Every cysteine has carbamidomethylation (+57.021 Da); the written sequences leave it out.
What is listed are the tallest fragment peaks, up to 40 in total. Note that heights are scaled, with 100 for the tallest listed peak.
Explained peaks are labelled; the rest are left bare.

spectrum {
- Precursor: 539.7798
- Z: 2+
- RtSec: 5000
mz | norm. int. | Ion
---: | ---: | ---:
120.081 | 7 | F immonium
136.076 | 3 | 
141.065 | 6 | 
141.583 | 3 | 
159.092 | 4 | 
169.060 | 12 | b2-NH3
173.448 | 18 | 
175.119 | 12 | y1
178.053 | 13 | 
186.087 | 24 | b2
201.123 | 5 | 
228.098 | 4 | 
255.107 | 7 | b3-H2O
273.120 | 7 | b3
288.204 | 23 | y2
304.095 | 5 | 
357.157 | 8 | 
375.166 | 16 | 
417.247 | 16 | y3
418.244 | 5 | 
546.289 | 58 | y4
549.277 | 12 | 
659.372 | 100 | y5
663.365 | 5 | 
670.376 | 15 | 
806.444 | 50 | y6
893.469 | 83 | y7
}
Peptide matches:
  ANSFLEELR 0.99
Elemental formula: C47H75N13O16
Mass error: -0.4 ppm
Bond coverage: 7 of 8
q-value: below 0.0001
Species: Homo sapiens

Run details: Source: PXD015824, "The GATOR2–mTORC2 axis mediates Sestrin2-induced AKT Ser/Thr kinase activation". Sample species: Homo sapiens. The sample: strain: HepG2; material: cell lysate; extract: anti-Flag pull-down; time: 24 h after adenovirus. The digest was prepared with trypsin. Instrument used: Orbitrap Fusion. Fragmentation used: HCD.